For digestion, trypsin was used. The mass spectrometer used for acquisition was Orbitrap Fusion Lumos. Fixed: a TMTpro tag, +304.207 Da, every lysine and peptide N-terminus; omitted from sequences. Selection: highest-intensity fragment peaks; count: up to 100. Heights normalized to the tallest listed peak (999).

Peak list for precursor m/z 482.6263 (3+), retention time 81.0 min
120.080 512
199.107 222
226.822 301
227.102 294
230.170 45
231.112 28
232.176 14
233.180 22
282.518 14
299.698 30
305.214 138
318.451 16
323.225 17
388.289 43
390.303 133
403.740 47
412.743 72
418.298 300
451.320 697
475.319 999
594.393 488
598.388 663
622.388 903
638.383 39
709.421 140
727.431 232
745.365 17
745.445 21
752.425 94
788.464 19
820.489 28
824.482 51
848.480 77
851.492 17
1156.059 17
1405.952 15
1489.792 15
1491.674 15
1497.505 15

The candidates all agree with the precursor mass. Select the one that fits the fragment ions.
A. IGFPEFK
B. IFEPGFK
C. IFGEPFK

Option A. Matched b and y ion counts: 10 for A, 5 for B and 8 for C.

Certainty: 0.99
Fragment matches:
ion	m/z
y1+	451.320
y2+	598.388
y2++	299.698
y3+	727.431
y4+	824.482
y4++	412.743
b1+	418.298
b2+	475.319
b3+	622.388
b5+	848.480
y3-H2O+	709.421
y4-H2O++	403.740
a1+	390.303
a3+	594.393
a5+	820.489
int PE-CO	199.107
int PE	227.102
imm F	120.080
tag ion	305.214